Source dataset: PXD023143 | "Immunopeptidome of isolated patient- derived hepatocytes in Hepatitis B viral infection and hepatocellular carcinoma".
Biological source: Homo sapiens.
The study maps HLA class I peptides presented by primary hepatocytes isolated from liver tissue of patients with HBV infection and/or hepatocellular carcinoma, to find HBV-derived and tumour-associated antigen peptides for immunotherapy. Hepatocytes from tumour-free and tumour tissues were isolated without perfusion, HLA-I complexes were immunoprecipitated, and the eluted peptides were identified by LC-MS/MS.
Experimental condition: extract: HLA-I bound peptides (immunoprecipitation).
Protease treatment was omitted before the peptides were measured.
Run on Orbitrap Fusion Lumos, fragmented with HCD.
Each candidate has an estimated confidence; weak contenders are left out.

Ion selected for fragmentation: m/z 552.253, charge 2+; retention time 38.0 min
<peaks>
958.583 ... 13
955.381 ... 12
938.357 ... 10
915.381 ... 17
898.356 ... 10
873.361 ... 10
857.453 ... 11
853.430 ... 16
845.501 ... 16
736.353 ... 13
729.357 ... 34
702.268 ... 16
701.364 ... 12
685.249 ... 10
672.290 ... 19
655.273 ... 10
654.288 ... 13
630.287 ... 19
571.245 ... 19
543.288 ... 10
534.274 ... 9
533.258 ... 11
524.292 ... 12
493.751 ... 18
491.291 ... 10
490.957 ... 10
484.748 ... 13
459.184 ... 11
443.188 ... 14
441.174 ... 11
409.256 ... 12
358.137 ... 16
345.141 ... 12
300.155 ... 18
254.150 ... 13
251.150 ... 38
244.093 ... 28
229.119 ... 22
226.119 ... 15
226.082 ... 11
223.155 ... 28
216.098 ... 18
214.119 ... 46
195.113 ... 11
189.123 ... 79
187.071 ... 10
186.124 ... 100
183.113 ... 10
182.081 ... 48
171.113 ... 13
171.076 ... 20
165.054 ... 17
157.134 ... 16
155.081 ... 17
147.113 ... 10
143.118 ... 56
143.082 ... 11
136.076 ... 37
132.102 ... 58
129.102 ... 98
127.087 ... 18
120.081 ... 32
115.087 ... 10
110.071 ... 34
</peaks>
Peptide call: NVNDQTNEGI 0.99
Molecular formula: C43H70N14O20
Monoisotopic mass: 1102.4891 Da
Share of listed intensity explained: 35%
Bond coverage: 6 of 9
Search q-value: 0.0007
From protein: Carbamoyl-phosphate synthase [ammonia], mitochondrial (CPS1, P31327)
Organism: Homo sapiens
Stretches of unproven order: N1-V2, N3-D4, N7-E8
Fragment matches: {"y1": 132.102, "y2": 189.123, "y5": 533.258, "b2": 214.119, "b4": 443.188, "b5": 571.245, "b6": 672.290, "b8": 915.381, "y2-18": 171.113, "y3-18": 300.155, "y8-17": 873.361, "b6-18": 654.288, "b6-17": 655.273, "b8-17": 898.356, "b9-17": 955.381, "a2": 186.124, "internal-DQT": 345.141, "internal-NDQ": 358.137, "internal-NDQT": 459.184}